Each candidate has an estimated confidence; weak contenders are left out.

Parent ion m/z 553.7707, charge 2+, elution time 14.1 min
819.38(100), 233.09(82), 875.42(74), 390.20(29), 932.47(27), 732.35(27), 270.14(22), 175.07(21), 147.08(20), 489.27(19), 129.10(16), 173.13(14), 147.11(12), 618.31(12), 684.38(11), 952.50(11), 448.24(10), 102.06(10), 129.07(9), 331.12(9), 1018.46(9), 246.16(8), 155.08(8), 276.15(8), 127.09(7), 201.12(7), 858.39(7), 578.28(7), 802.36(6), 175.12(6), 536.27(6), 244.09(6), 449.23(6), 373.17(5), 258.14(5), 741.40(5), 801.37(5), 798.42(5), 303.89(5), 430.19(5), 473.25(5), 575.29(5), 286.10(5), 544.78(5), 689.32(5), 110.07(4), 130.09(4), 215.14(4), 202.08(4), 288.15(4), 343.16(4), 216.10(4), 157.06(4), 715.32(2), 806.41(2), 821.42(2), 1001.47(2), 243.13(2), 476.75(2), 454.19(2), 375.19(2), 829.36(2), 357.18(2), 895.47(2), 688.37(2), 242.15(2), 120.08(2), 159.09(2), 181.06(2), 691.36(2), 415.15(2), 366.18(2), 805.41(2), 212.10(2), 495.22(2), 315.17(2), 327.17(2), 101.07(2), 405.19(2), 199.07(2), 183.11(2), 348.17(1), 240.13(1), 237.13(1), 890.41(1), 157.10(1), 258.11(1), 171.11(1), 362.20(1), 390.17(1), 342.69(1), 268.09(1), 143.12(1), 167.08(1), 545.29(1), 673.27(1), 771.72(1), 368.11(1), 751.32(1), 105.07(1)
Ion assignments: y1 = 147.11, y2 = 276.15, y3 = 390.20, y4 = 489.27, y5 = 618.31, y6 = 732.35, y7 = 819.38, y8 = 932.47, b2 = 175.07, b3 = 288.15, b4 = 375.19, y1-H2O = 129.10, y1-NH3 = 130.09, y2-H2O = 258.14, y3-NH3 = 373.17, y6-NH3 = 715.32, y7-H2O = 801.37, y7-NH3 = 802.36, b2-H2O = 157.06, b3-H2O = 270.14, b4-H2O = 357.18, a2 = 147.08, int SL-CO = 173.13, int SL-H2O = 183.11, int SL = 201.12, int SN = 202.08, int NE-CO = 216.10, int NE = 244.09, int LSN = 315.17, int SNE = 331.12, int NEV = 343.16, int SNEV = 430.19, immonium E = 102.06
Matches:
  SSLSNEVNEK, confident, 99%
Formula: C44H75N13O20 | Monoisotopic mass: 1105.5251 Da | Explained intensity: 53% | Backbone bonds with an ion: 8 of 9 | Protein: Uveal autoantigen with coiled-coil domains and ankyrin repeats (UACA, Q9BZF9) | Precursor neutral mass: 1105.527 Da | Order not fixed by the main ion series: none

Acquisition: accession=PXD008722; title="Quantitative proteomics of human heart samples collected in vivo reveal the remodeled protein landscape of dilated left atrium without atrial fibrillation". The specimen is from Homo sapiens. Sample conditions: material: right atrium biopsy; clinical group: mitral valve regurgitation; fraction: 5. Digestion was done with trypsin. Instrument: Q Exactive (fragmentation by HCD).